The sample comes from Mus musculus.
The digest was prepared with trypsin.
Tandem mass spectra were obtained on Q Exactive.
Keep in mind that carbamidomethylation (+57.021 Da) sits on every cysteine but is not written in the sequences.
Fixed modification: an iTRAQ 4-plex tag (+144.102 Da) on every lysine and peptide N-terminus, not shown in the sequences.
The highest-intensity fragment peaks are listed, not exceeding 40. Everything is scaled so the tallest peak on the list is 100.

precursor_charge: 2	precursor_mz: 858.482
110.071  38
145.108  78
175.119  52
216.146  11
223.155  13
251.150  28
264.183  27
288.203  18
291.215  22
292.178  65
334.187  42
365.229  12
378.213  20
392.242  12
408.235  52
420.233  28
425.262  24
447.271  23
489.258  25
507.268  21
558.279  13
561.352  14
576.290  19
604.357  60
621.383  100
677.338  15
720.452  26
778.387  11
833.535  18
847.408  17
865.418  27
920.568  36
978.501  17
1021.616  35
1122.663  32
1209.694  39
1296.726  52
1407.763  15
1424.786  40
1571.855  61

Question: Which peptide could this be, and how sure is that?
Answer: FQSSTTSLVPVHLR, probability 0.99

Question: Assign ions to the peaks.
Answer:
175.119,y1
288.203,y2
425.262,y3
621.383,y5
720.452,y6
833.535,y7
920.568,y8
1021.616,y9
1122.663,y10
1209.694,y11
1296.726,y12
1424.786,y13
292.178,b1
420.233,b2
507.268,b3
408.235,y3-NH3
604.357,y5-NH3
1407.763,y13-NH3
489.258,b3-H2O
576.290,b4-H2O
677.338,b5-H2O
778.387,b6-H2O
865.418,b7-H2O
978.501,b8-H2O
264.183,a1
392.242,a2
223.155,internal-HL-CO
251.150,internal-HL
334.187,internal-PVH
447.271,internal-PVHL
110.071,immonium H
145.108,intact tag

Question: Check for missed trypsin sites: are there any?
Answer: No site was missed.

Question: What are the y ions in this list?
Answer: y1, y2, y3, y5, y6, y7, y8, y9, y10, y11, y12 and y13.

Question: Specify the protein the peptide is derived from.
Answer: Protein MENT (Ment, Q569E4), residues 289 to 302.